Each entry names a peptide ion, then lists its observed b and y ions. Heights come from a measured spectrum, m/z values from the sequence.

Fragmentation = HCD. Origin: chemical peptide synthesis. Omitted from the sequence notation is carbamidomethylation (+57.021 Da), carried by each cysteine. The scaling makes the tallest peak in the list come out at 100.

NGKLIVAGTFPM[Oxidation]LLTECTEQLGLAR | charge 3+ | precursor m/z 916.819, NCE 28
175.119 (rel. 39) <y(1)+>
246.156 (rel. 35) <y(2)+>
413.251 (rel. 30) <b(4)+>
416.262 (rel. 57) <y(4)+>
526.335 (rel. 43) <b(5)+>
529.346 (rel. 30) <y(5)+>
623.337 (rel. 17) <b(12)++>
625.403 (rel. 39) <b(6)+>
657.404 (rel. 35) <y(6)+>
696.440 (rel. 17) <b(7)+>
752.395 (rel. 13) <y(13)++>
786.447 (rel. 26) <y(7)+>
854.509 (rel. 13) <b(9)+>
874.440 (rel. 35) <y(15)++>
887.495 (rel. 39) <y(8)+>
1001.578 (rel. 39) <b(10)+>
1047.525 (rel. 78) <y(9)+>
1176.568 (rel. 70) <y(10)+>
1252.150 (rel. 43) <b(23)++>
1277.615 (rel. 100) <y(11)+>
1390.699 (rel. 48) <y(12)+>
1503.784 (rel. 17) <y(13)+>

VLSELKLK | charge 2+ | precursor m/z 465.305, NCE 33
147.113 (rel. 7) <y(1)+>
213.160 (rel. 21) <b(2)+>
260.197 (rel. 7) <y(2)+>
300.192 (rel. 2) <b(3)+>
359.229 (rel. 4) <y(6)++>
388.292 (rel. 11) <y(3)+>
415.771 (rel. 7) <y(7)++>
429.234 (rel. 2) <b(4)+>
501.376 (rel. 16) <y(4)+>
542.318 (rel. 2) <b(5)+>
630.419 (rel. 9) <y(5)+>
717.451 (rel. 100) <y(6)+>
830.535 (rel. 23) <y(7)+>

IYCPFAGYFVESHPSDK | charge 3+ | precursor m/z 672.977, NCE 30
147.113 (rel. 12) <y(1)+>
262.140 (rel. 9) <y(2)+>
277.155 (rel. 63) <b(2)+>
349.172 (rel. 8) <y(3)+>
437.185 (rel. 40) <b(3)+>
446.225 (rel. 100) <y(4)+>
449.717 (rel. 3) <y(8)++>
523.251 (rel. 17) <y(9)++>
583.283 (rel. 17) <y(5)+>
633.293 (rel. 10) <y(11)++>
668.812 (rel. 21) <y(12)++>
670.315 (rel. 33) <y(6)+>
742.346 (rel. 14) <y(13)++>
790.873 (rel. 87) <y(14)++>
799.358 (rel. 51) <y(7)+>
870.888 (rel. 41) <y(15)++>
898.427 (rel. 40) <y(8)+>
972.428 (rel. 3) <b(8)+>
1045.495 (rel. 50) <y(9)+>
1208.558 (rel. 16) <y(10)+>
1265.580 (rel. 47) <y(11)+>
1336.617 (rel. 33) <y(12)+>
1483.685 (rel. 5) <y(13)+>
1580.738 (rel. 3) <y(14)+>

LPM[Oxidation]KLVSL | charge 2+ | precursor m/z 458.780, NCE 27
132.102 (rel. 4) <y(1)+>
211.144 (rel. 2) <b(2)+>
219.134 (rel. 12) <y(2)+>
393.233 (rel. 4) <b(7)++>
402.238 (rel. 100) <y(7)++>
486.274 (rel. 2) <b(4)+>
559.381 (rel. 2) <y(5)+>
599.359 (rel. 2) <b(5)+>
698.427 (rel. 8) <b(6)+>
706.417 (rel. 7) <y(6)+>
785.459 (rel. 3) <b(7)+>
803.470 (rel. 10) <y(7)+>

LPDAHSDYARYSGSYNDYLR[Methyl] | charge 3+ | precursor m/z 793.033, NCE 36
189.135 (rel. 21) <y(1)+>
211.144 (rel. 3) <b(2)+>
326.171 (rel. 11) <b(3)+>
397.208 (rel. 2) <b(4)+>
465.282 (rel. 33) <y(3)+>
534.267 (rel. 4) <b(5)+>
580.309 (rel. 3) <y(4)+>
694.352 (rel. 3) <y(5)+>
704.336 (rel. 3) <y(11)++>
717.326 (rel. 4) <b(13)++>
821.386 (rel. 60) <y(13)++>
878.900 (rel. 27) <y(14)++>
922.416 (rel. 100) <y(15)++>
944.447 (rel. 3) <y(7)+>
990.945 (rel. 55) <y(16)++>
1001.469 (rel. 7) <y(8)+>
1026.464 (rel. 42) <y(17)++>
1083.977 (rel. 41) <y(18)++>
1088.501 (rel. 7) <y(9)+>
1132.504 (rel. 25) <y(19)++>
1251.564 (rel. 8) <y(10)+>

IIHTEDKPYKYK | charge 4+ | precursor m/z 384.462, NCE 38
147.113 (rel. 50) <y(1)+>
182.621 (rel. 2) <b(3)++>
310.176 (rel. 100) <y(2)+>
349.697 (rel. 33) <y(5)++>
364.234 (rel. 7) <b(3)+>
413.745 (rel. 5) <y(6)++>
436.891 (rel. 8) <y(10)+++>
438.271 (rel. 41) <y(3)+>
471.258 (rel. 2) <y(7)++>
586.303 (rel. 7) <y(9)++>
601.334 (rel. 39) <y(4)+>
654.833 (rel. 2) <y(10)++>
698.387 (rel. 67) <y(5)+>
826.482 (rel. 5) <y(6)+>
941.509 (rel. 6) <y(7)+>
1070.552 (rel. 2) <y(8)+>
1171.599 (rel. 3) <y(9)+>

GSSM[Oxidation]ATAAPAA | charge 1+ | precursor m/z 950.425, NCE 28
258.145 (rel. 39) <y(3)+>
329.182 (rel. 23) <y(4)+>
379.128 (rel. 5) <b(4)+>
450.165 (rel. 14) <b(5)+>
551.213 (rel. 14) <b(6)+>
572.304 (rel. 2) <y(7)+>
622.250 (rel. 36) <b(7)+>
693.287 (rel. 100) <b(8)+>
790.340 (rel. 6) <b(9)+>
861.377 (rel. 9) <b(10)+>

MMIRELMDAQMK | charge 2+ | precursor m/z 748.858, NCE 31
147.113 (rel. 41) <y(1)+>
263.088 (rel. 14) <b(2)+>
278.153 (rel. 64) <y(2)+>
406.212 (rel. 5) <y(3)+>
477.249 (rel. 50) <y(4)+>
510.737 (rel. 23) <b(8)++>
532.273 (rel. 14) <b(4)+>
546.256 (rel. 9) <b(9)++>
592.276 (rel. 9) <y(5)+>
610.285 (rel. 9) <b(10)++>
661.316 (rel. 9) <b(5)+>
723.316 (rel. 5) <y(6)+>
774.400 (rel. 14) <b(6)+>
905.441 (rel. 18) <b(7)+>
1020.468 (rel. 100) <b(8)+>
1091.505 (rel. 50) <b(9)+>
1219.563 (rel. 73) <b(10)+>
1350.604 (rel. 27) <b(11)+>

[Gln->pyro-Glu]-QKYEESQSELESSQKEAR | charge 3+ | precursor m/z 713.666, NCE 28
175.119 (rel. 9) <y(1)+>
240.134 (rel. 74) <b(2)+>
246.156 (rel. 34) <y(2)+>
359.696 (rel. 6) <y(6)++>
375.199 (rel. 16) <y(3)+>
403.198 (rel. 48) <b(3)+>
467.733 (rel. 9) <y(8)++>
503.294 (rel. 15) <y(4)+>
524.275 (rel. 22) <y(9)++>
532.240 (rel. 33) <b(4)+>
588.796 (rel. 7) <y(10)++>
631.352 (rel. 10) <y(5)+>
632.312 (rel. 44) <y(11)++>
661.283 (rel. 21) <b(5)+>
696.342 (rel. 30) <y(12)++>
718.384 (rel. 28) <y(6)+>
739.858 (rel. 100) <y(13)++>
748.315 (rel. 5) <b(6)+>
804.379 (rel. 96) <y(14)++>
805.416 (rel. 57) <y(7)+>
868.900 (rel. 63) <y(15)++>
876.373 (rel. 11) <b(7)+>
934.459 (rel. 25) <y(8)+>
947.421 (rel. 19) <b(16)++>
950.432 (rel. 79) <y(16)++>
1047.543 (rel. 18) <y(9)+>
1092.448 (rel. 25) <b(9)+>
1205.532 (rel. 8) <b(10)+>
1263.618 (rel. 12) <y(11)+>
1334.575 (rel. 7) <b(11)+>

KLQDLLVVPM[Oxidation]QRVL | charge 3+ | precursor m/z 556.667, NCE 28
132.102 (rel. 1) <y(1)+>
356.224 (rel. 3) <b(6)++>
380.213 (rel. 100) <y(6)++>
405.758 (rel. 6) <b(7)++>
429.747 (rel. 9) <y(7)++>
455.292 (rel. 1) <b(8)++>
485.272 (rel. 1) <b(4)+>
515.330 (rel. 4) <y(4)+>
598.356 (rel. 8) <b(5)+>
662.365 (rel. 4) <y(5)+>
711.440 (rel. 31) <b(6)+>
759.418 (rel. 80) <y(6)+>
810.508 (rel. 55) <b(7)+>
858.487 (rel. 5) <y(7)+>
909.577 (rel. 15) <b(8)+>
957.555 (rel. 1) <y(8)+>

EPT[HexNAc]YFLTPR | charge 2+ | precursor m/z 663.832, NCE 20
227.103 (rel. 4) <b(2)+>
272.172 (rel. 75) <y(2)+>
373.219 (rel. 100) <y(3)+>
486.303 (rel. 76) <y(4)+>
531.230 (rel. 8) <b(3)+>
599.311 (rel. 4) <y(8)++>
633.372 (rel. 81) <y(5)+>
796.435 (rel. 19) <y(6)+>
1100.562 (rel. 3) <y(7)+>

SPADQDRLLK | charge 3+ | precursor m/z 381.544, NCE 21
147.113 (rel. 7) <y(1)+>
185.092 (rel. 10) <b(2)+>
265.195 (rel. 2) <y(4)++>
386.737 (rel. 10) <y(6)++>
442.217 (rel. 3) <b(8)++>
444.251 (rel. 15) <y(7)++>
479.769 (rel. 100) <y(8)++>
528.296 (rel. 53) <y(9)++>

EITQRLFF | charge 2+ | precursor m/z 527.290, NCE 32
166.086 (rel. 43) <y(1)+>
243.134 (rel. 8) <b(2)+>
313.155 (rel. 16) <y(2)+>
406.227 (rel. 2) <y(6)++>
582.340 (rel. 19) <y(4)+>
628.341 (rel. 10) <b(5)+>
710.398 (rel. 22) <y(5)+>
741.425 (rel. 12) <b(6)+>
811.446 (rel. 100) <y(6)+>
888.494 (rel. 8) <b(7)+>
924.530 (rel. 2) <y(7)+>

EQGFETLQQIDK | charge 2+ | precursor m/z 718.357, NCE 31
147.113 (rel. 19) <y(1)+>
258.108 (rel. 32) <b(2)+>
262.140 (rel. 56) <y(2)+>
315.130 (rel. 14) <b(3)+>
375.224 (rel. 29) <y(3)+>
462.198 (rel. 4) <b(4)+>
503.282 (rel. 43) <y(4)+>
591.241 (rel. 2) <b(5)+>
631.341 (rel. 47) <y(5)+>
744.425 (rel. 50) <y(6)+>
805.373 (rel. 2) <b(7)+>
845.473 (rel. 100) <y(7)+>
974.515 (rel. 84) <y(8)+>
1121.584 (rel. 18) <y(9)+>
1178.605 (rel. 84) <y(10)+>